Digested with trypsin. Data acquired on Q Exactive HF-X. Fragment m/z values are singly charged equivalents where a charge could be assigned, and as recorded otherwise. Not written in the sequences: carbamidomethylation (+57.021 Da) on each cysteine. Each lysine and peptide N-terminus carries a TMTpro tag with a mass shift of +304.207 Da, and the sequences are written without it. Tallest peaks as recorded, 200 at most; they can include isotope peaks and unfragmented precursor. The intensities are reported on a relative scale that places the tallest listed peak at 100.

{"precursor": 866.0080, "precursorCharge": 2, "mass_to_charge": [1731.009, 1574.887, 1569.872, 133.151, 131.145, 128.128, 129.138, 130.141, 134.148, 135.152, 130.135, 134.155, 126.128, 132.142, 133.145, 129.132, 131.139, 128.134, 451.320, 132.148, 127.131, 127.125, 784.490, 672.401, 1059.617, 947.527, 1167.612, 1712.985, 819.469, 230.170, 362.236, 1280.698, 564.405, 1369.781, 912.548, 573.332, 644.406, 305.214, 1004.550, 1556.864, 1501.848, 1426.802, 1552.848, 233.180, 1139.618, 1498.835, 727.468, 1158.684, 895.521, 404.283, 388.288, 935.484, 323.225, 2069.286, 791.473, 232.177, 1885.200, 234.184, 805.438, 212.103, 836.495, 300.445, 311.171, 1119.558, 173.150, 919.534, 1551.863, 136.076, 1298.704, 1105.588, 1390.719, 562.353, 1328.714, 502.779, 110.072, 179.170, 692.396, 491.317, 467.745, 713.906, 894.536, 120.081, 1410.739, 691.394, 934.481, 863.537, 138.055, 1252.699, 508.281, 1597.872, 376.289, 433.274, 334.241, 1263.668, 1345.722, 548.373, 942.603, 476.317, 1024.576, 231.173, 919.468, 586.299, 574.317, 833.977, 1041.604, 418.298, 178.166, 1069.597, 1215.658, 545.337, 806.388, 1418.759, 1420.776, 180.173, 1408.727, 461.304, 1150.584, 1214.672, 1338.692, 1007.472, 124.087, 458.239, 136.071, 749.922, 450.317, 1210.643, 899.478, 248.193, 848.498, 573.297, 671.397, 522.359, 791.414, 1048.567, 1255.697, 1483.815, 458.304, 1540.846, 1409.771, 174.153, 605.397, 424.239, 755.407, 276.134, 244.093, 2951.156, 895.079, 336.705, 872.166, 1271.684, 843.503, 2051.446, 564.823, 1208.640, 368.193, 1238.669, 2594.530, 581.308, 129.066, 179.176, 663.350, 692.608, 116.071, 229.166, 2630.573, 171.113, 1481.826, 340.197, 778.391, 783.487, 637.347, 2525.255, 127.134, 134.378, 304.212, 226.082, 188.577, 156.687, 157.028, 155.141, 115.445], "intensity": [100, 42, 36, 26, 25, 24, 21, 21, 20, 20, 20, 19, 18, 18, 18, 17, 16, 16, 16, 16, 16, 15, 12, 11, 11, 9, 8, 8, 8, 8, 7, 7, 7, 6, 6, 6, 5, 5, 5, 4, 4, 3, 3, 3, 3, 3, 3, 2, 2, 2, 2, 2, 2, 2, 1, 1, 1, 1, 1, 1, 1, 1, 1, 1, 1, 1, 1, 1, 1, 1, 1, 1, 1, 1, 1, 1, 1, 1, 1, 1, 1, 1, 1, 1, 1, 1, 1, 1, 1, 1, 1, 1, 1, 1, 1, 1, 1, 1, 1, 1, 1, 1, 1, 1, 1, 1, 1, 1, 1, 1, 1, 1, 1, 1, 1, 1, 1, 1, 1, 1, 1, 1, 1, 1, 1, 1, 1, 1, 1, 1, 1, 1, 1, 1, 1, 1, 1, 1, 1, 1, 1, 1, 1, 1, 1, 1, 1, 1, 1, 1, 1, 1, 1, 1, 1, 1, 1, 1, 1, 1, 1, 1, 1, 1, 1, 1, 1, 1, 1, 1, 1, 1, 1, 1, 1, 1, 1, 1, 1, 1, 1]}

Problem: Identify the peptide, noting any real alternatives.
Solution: GPNVFQGYLK, 0.99

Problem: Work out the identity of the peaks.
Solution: 451.320 -> y1; 564.405 -> y2; 727.468 -> y3; 784.490 -> y4; 912.548 -> y5; 1059.617 -> y6; 1158.684 -> y7; 1369.781 -> y9; 362.236 -> b1; 573.332 -> b3; 672.401 -> b4; 819.469 -> b5; 947.527 -> b6; 1004.550 -> b7; 1167.612 -> b8; 1280.698 -> b9; 895.521 -> y5-NH3; 1255.697 -> y8-NH3; 1150.584 -> b8-NH3; 1263.668 -> b9-NH3; 334.241 -> a1; 545.337 -> a3; 644.406 -> a4; 791.473 -> a5; 919.534 -> a6; 1139.618 -> a8; 1252.699 -> a9; 1731.009 -> parent; 311.171 -> PNV internal; 458.239 -> PNVF internal; 586.299 -> PNVFQ internal; 120.081 -> immonium F; 136.076 -> immonium Y; 305.214 -> intact tag; 126.128 -> reporter ion; 127.125 -> reporter ion; 127.131 -> reporter ion; 127.134 -> reporter ion; 128.128 -> reporter ion; 128.134 -> reporter ion; 129.132 -> reporter ion; 129.138 -> reporter ion; 130.135 -> reporter ion; 130.141 -> reporter ion; 131.139 -> reporter ion; 131.145 -> reporter ion; 132.142 -> reporter ion; 132.148 -> reporter ion; 133.145 -> reporter ion; 133.151 -> reporter ion; 134.148 -> reporter ion; 134.155 -> reporter ion; 135.152 -> reporter ion

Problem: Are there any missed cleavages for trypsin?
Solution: None were missed.

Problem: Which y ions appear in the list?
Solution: y1, y2, y3, y4, y5, y6, y7 and y9.

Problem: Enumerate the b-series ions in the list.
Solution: b1, b3, b4, b5, b6, b7, b8 and b9.